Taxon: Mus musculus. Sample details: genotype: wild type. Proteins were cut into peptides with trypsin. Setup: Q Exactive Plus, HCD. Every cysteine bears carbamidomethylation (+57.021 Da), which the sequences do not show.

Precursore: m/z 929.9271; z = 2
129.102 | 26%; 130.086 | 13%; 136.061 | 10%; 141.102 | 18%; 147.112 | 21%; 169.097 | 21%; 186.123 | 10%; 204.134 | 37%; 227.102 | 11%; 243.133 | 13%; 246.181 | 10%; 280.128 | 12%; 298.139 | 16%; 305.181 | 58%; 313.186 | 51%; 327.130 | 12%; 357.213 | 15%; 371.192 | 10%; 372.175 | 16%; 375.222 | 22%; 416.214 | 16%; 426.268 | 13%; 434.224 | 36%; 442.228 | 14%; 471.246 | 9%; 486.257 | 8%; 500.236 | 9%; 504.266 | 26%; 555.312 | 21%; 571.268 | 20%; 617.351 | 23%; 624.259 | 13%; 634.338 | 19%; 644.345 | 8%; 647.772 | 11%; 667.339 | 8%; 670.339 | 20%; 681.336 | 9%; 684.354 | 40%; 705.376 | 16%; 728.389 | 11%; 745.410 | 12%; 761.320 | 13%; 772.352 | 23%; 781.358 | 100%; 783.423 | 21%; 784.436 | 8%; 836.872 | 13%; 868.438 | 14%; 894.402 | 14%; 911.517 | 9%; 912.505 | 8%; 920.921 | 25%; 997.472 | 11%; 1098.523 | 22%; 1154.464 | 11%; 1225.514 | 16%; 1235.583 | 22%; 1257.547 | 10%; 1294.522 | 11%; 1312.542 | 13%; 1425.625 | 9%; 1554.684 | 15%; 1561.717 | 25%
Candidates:
1. APEPNN[Deamidated]HTEYASIETGK | 55%
2. APEPN[Deamidated]NHTEYASIETGK | 40%
Precursor neutral mass: 1857.840 Da
Matched peaks, taking the likeliest candidate:
| m/z | ion |
|---|---|
| 147.112 | y1 |
| 204.134 | y2 |
| 305.181 | y3 |
| 434.224 | y4 |
| 634.338 | y6 |
| 705.376 | y7 |
| 868.438 | y8 |
| 997.472 | y9 |
| 1098.523 | y10 |
| 1235.583 | y11 |
| 1561.717 | y14 |
| 781.358 | y14^2+ |
| 894.402 | y16^2+ |
| 169.097 | b2 |
| 298.139 | b3 |
| 624.259 | b6 |
| 761.320 | b7 |
| 1154.464 | b10 |
| 1225.514 | b11 |
| 1312.542 | b12 |
| 1425.625 | b13 |
| 129.102 | y1-H2O |
| 130.086 | y1-NH3 |
| 186.123 | y2-H2O |
| 416.214 | y4-H2O |
| 772.352 | y14-H2O^2+ |
| 836.872 | y15-H2O^2+ |
| 280.128 | b3-H2O |
| 1294.522 | b12-H2O |
| 647.772 | b12-H2O^2+ |
| 141.102 | a2 |
| 920.921 | p-H2O^2+ |
| 227.102 | int. PE |
| 243.133 | int. IE |
| 327.130 | int. PNN[Deamidated] |